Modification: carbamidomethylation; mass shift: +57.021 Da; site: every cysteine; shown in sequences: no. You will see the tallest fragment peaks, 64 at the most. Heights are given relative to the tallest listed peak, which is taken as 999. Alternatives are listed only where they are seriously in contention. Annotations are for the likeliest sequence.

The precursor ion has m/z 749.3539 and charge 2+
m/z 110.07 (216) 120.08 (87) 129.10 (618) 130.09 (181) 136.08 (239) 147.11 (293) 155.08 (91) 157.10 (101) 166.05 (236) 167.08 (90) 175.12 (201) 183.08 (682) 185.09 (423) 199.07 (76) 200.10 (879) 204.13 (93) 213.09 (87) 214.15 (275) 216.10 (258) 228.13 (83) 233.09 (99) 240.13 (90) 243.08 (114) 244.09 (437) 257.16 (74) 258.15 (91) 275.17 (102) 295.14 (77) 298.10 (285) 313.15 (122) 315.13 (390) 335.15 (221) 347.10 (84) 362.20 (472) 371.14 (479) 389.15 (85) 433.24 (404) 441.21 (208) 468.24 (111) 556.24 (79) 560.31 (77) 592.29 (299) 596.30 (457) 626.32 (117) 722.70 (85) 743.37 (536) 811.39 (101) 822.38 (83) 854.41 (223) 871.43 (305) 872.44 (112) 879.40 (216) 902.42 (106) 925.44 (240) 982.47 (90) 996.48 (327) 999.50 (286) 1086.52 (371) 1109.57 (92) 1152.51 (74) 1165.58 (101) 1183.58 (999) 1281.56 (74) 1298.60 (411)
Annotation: 120.08 (imm F), 129.10 (y1-H2O), 130.09 (y1-NH3), 136.08 (imm Y), 147.11 (y1), 157.10 (internal PS-CO), 167.08 (internal PS-H2O), 183.08 (b2-NH3), 185.09 (internal PS), 200.10 (b2), 213.09 (internal DP), 216.10 (internal SQ), 244.09 (internal QD), 258.15 (y2-NH3), 275.17 (y2), 295.14 (internal PSQ-H2O), 298.10 (b3-NH3), 313.15 (internal PSQ), 315.13 (b3), 362.20 (y3), 433.24 (y4), 441.21 (internal PSQQ), 592.29 (y10^2+), 596.30 (y5), 743.37 (y6), 854.41 (y7-NH3), 871.43 (y7), 982.47 (y8-NH3), 999.50 (y8), 1086.52 (y9), 1165.58 (y10-H2O), 1183.58 (y10), 1281.56 (y11-NH3), 1298.60 (y11)
Proposed peptide: AQDPSQQFYASQK - 99%
Modifications: none
Molecular formula: C65H96N18O23
Theoretical neutral mass: 1496.6896 Da
Intensity explained: 71%
Cleavages seen: 11 of 12
Source protein: Histidine kinase/HSP90-like ATPase domain-containing protein (DPMN_005153, A0A9D4MS56)
Measured neutral mass: 1496.693 Da
Residues the ladder does not order: A1-Q2

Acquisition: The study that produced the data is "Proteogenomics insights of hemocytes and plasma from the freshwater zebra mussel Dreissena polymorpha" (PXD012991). The origin of the sample is Dreissena polymorpha. The proteins had been digested by trypsin. Acquired on Q Exactive.